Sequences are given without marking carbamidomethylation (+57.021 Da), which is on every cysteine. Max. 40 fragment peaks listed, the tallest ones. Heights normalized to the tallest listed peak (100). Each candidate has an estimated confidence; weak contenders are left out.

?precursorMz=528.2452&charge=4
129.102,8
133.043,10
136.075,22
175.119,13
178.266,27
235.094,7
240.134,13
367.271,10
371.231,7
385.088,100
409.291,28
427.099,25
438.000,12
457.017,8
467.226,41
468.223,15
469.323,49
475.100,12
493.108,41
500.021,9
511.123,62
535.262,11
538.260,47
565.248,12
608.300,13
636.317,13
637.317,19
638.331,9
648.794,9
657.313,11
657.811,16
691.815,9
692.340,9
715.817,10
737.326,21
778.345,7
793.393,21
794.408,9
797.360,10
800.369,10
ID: (carb)-YCEKRDPHLACVAYER, 0.30
Annotated peaks: y1 +R (175.12), y3 +YE (467.23), y4 +A (538.26), y6 +CV (797.36), y10++ (608.30), b8++ (565.25), b10++ +LA (657.31), b11++ +C (737.33), b10-NH3++ (648.79), b12-NH3++ (778.35), immonium C(cam) (133.04), immonium Y (136.08), b10++ M+1 (657.81)

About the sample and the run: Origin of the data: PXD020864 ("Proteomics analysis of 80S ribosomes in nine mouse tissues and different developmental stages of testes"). Taxon: Mus musculus. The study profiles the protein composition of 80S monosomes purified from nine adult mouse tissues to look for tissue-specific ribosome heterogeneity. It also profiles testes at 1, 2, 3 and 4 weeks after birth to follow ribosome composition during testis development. The proteins were cleaved with trypsin. Acquired on Orbitrap Fusion Lumos with HCD.